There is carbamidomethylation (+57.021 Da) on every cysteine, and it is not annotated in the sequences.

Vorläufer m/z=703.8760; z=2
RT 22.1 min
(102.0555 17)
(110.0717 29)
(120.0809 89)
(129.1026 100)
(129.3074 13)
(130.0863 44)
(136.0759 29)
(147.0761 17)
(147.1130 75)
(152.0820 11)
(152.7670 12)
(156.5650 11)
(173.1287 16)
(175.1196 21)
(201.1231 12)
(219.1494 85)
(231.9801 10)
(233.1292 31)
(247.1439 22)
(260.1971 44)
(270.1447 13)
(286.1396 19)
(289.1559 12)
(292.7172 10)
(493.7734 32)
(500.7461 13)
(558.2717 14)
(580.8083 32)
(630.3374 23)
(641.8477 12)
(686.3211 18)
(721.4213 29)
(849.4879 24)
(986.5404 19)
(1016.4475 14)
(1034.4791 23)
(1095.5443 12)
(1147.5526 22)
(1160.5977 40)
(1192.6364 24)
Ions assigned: 147.1130 (y(1)) | 260.1971 (y(2)) | 721.4213 (y(7)) | 849.4879 (y(8)) | 986.5404 (y(9)) | 493.7734 (y(9) 2+) | 1160.5977 (y(11)) | 580.8083 (y(11) 2+) | 630.3374 (y(12) 2+) | 247.1439 (b(2)) | 558.2717 (b(5)) | 686.3211 (b(6)) | 1034.4791 (b(10)) | 1147.5526 (b(11)) | 129.1026 (y(1)-H2O) | 130.0863 (y(1)-NH3) | 1016.4475 (b(10)-H2O) | 219.1494 (a(2)) | 110.0717 (Imm-H) | 120.0809 (Imm-F)
Top hit: FVSSHQGFSGILK
Reliability: 0.99
Competing matches: n/a
Modified residues: none; Calculated mass: 1405.7354 Da; Bond coverage: 8 of 12; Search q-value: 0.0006; Source protein: Pseudouridylate synthase 7 homolog (PUS7, Q96PZ0); Location: 119-131; Species: Homo sapiens; Precursor neutral mass: 1405.737 Da

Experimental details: Derived from Homo sapiens. Sample details: strain: HEK293; material: cultured cells; genotype: expressing wild-type SELENON (FLAG-tagged); treatment: sodium selenite; dose: 1 µM; extract: FLAG immunoprecipitation, gel-separated. The proteins were cleaved with trypsin. Instrument used: Q Exactive. Fragmentation used: HCD.